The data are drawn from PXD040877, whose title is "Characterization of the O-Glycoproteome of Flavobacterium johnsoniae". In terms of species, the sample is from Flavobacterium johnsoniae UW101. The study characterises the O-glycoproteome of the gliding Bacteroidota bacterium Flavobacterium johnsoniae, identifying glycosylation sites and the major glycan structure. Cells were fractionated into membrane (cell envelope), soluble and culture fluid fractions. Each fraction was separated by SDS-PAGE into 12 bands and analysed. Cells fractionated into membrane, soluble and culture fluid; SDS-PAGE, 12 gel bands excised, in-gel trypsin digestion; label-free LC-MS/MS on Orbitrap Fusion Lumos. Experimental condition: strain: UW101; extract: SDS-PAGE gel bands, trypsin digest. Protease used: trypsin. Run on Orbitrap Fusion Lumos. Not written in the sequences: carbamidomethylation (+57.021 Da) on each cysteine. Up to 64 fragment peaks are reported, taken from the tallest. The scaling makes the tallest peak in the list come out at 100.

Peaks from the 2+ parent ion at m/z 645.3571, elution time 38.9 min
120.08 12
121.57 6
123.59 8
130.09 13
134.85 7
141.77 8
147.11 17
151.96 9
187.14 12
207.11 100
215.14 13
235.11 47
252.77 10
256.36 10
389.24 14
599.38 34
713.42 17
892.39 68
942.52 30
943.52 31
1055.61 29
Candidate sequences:
  SFLTQNPIIEK: near certain
PTMs: none
Molecular formula: C59H96N14O18
Theoretical neutral mass: 1288.7027 Da
Precursor mass error: -2.4 ppm
Matched intensity: 75%
Cleavages seen: 6 of 10
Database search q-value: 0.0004
Protein match: Hypothetical lipoprotein (Fjoh_4995, A5F9X6)
Observed mass: 1288.700 Da
Interpreted peaks: 120.08: immonium F | 130.09: y1-NH3+ | 147.11: y1+ | 187.14: int LT-CO | 207.11: a2+ | 215.14: int LT | 235.11: b2+ | 389.24: y3+ | 599.38: y5+ | 713.42: y6+ | 942.52: y8+ | 943.52: y8+ isotope | 1055.61: y9+